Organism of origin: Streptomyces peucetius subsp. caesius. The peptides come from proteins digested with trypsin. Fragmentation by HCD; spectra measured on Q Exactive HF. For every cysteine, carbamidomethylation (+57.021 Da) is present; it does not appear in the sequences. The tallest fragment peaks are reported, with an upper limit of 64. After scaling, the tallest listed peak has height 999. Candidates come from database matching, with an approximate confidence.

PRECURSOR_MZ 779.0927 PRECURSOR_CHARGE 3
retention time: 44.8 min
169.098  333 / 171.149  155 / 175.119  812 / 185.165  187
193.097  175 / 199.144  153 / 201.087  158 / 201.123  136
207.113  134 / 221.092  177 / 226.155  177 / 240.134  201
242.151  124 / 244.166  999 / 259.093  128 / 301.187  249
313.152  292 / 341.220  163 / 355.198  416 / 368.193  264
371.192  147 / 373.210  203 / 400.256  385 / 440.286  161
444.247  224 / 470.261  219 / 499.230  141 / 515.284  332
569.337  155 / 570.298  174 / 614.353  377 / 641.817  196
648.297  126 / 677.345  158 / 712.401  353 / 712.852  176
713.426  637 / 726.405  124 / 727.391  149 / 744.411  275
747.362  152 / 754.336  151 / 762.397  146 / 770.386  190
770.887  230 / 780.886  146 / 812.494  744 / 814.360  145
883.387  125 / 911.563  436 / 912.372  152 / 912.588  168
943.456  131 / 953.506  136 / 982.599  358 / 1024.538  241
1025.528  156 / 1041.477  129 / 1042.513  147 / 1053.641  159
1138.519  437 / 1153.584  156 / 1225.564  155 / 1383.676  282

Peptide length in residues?
Residue count: 25.

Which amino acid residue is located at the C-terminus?
The residue is lysine (K).

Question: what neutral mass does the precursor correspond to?
Computed: 2334.256 Da. Method: (m/z − 1.00728) × 3.

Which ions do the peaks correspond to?
244.17 is y2, 812.49 is y8, 713.43 is y7, 911.56 is y9, 355.20 is y3-H2O, 400.26 is b4, 614.35 is y6, 982.60 is y10, 712.40 is b8, 169.10 is internal AP, 515.28 is y5, 313.15 is internal PAGS, 1024.54 is b12, 444.25 is y4, 373.21 is y3, 240.13 is internal APA, 641.82 is b14++, 226.16 is y2-H2O, 712.85 is b16++, 341.22 is internal AAVV, 1053.64 is y11, 201.09 is internal AE, 677.35 is b15++, 1153.58 is b13, 171.15 is internal VV-CO, 199.14 is internal VV, 371.19 is internal EAAV, 762.40 is b17++, 953.51 is b11, 201.12 is internal VT, 259.09 is internal EE, 242.15 is internal AAV

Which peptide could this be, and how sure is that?
KVTAPAGSPSGAEEAAVVVVAAEPK
Certainty: confident, 99%
Competing matches: nothing close
Apparently also in the isolation window: GYLSPYMVTDQER, charge 2, m/z 779.87; its peaks: 175.12 is y1, 221.09 is b2, 648.30 is y5, 747.36 is y6, 1041.48 is y8, 1138.52 is y9, 1225.56 is y10